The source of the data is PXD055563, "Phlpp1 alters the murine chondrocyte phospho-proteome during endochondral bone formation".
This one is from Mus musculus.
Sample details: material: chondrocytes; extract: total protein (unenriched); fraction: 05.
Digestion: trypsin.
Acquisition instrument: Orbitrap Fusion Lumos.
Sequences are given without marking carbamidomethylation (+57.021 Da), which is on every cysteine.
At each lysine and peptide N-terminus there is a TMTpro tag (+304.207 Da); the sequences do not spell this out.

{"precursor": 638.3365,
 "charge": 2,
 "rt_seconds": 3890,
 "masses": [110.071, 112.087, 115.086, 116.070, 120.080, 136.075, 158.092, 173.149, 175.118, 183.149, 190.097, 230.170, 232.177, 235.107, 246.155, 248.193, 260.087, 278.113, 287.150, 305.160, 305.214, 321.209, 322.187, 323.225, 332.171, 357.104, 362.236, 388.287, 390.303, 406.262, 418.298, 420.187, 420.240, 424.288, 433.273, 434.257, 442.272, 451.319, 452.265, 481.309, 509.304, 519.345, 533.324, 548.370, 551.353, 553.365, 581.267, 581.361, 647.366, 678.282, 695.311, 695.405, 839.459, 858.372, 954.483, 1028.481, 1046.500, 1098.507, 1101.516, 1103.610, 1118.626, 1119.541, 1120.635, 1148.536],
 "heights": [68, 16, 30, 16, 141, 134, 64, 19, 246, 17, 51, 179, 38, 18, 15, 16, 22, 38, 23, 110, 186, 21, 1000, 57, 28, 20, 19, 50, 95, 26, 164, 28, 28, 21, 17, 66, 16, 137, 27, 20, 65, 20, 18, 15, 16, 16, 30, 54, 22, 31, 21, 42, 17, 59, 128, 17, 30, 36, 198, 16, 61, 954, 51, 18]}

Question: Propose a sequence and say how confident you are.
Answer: LYNSGDFR (confident)

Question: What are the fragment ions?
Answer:
* 112.087 = R-NH3 immonium
* 120.080 = F immonium
* 136.075 = Y immonium
* 158.092 = y1-NH3
* 175.118 = y1
* 260.087 = internal SGD
* 278.113 = internal YN
* 305.160 = y2-NH3
* 305.214 = tag ion
* 322.187 = y2
* 390.303 = a1
* 418.298 = b1
* 420.187 = y3-NH3
* 553.365 = a2
* 581.267 = y5
* 581.361 = b2
* 678.282 = y6-NH3
* 695.311 = y6
* 695.405 = b3
* 839.459 = b5
* 858.372 = y7
* 954.483 = b6

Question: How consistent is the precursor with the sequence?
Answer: Expected m/z 638.3363; deviation +0.4 ppm.

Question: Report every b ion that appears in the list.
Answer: b1, b2, b3, b5 and b6.

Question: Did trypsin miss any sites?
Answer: Missed sites: 0.

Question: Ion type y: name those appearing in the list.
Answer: y1, y2, y5, y6 and y7.